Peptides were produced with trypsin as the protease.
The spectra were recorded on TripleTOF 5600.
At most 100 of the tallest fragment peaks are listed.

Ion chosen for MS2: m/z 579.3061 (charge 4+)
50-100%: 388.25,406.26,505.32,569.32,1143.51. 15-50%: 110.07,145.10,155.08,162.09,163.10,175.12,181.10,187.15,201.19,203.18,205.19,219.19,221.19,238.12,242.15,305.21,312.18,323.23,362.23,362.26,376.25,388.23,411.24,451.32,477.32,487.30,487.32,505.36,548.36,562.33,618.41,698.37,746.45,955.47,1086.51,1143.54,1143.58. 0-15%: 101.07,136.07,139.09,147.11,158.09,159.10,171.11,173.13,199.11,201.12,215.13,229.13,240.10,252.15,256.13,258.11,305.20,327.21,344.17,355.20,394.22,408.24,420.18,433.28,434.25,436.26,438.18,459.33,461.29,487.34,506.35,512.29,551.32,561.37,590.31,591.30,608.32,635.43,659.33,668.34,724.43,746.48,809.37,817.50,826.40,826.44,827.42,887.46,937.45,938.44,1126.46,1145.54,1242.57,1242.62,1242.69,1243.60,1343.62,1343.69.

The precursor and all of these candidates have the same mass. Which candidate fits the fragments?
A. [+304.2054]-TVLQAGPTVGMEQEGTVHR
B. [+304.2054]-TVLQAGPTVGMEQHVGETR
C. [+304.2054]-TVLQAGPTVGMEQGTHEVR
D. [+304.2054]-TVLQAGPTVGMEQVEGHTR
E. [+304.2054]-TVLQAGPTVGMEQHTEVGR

Choose A, [+304.2054]-TVLQAGPTVGMEQEGTVHR.

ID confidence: high
Peak assignments: {"imm H": 110.07, "y(1)-NH3+": 158.09, "y(1)+": 175.12, "y(2)+": 312.18, "y(3)-NH3+": 394.22, "b(1)+": 406.26, "y(3)+": 411.24, "a(2)+": 477.32, "b(2)-H2O+": 487.32, "b(2)+": 505.32, "y(4)+": 512.29, "y(5)+": 569.32, "b(3)+": 618.41, "y(6)+": 698.37, "b(4)+": 746.48, "y(7)-NH3+": 809.37, "b(5)+": 817.50, "y(8)-H2O+": 937.45, "y(8)-NH3+": 938.44, "y(8)+": 955.47, "y(9)+": 1086.51, "y(10)+": 1143.51, "y(11)+": 1242.57, "y(12)+": 1343.62}